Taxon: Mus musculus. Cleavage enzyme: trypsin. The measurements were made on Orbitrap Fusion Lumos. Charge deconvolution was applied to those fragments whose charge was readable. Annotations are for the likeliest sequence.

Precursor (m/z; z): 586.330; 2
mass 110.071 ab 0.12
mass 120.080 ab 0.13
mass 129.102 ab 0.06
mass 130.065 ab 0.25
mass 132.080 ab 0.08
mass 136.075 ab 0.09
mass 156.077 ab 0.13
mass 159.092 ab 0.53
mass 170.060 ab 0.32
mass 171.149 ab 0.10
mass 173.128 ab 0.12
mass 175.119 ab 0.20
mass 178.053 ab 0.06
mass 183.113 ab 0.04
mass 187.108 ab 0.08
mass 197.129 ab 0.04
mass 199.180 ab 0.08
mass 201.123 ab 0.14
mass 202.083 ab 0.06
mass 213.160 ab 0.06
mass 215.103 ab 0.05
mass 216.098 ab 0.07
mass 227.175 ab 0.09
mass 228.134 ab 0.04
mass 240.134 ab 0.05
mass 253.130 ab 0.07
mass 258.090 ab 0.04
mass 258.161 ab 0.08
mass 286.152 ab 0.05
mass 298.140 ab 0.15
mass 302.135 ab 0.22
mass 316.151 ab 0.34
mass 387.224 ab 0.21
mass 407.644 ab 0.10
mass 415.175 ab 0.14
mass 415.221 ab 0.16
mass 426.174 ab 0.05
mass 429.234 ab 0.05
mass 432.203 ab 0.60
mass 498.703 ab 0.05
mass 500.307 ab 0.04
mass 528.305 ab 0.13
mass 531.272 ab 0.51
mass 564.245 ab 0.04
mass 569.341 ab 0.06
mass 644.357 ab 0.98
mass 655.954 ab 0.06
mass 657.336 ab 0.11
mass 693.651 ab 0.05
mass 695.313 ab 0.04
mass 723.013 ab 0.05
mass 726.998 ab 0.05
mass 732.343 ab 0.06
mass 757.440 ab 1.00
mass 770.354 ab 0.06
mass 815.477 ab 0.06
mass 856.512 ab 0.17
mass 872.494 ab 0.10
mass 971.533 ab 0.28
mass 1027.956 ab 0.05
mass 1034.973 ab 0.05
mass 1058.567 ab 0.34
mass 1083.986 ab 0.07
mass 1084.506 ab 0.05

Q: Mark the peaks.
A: 175.119 (y(1)) | 432.203 (y(3)) | 531.272 (y(4)) | 644.357 (y(5)) | 757.440 (y(6)) | 856.512 (y(7)) | 971.533 (y(8)) | 1058.567 (y(9)) | 201.123 (b(2)) | 316.151 (b(3)) | 415.221 (b(4)) | 528.305 (b(5)) | 415.175 (y(3)-NH3) | 183.113 (b(2)-H2O) | 298.140 (b(3)-H2O) | 173.128 (a(2)) | 387.224 (a(4)) | 500.307 (a(5)) | 187.108 (int(DV-CO)) | 197.129 (int(VP)) | 199.180 (int(LL-CO)) | 213.160 (int(VL)) | 215.103 (int(DV)) | 227.175 (int(LL)) | 258.090 (int(PC(+57.02))) | 302.135 (int(SDV))

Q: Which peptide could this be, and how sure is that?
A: ISDVLLVPC(+57.02)R (prob. 0.99)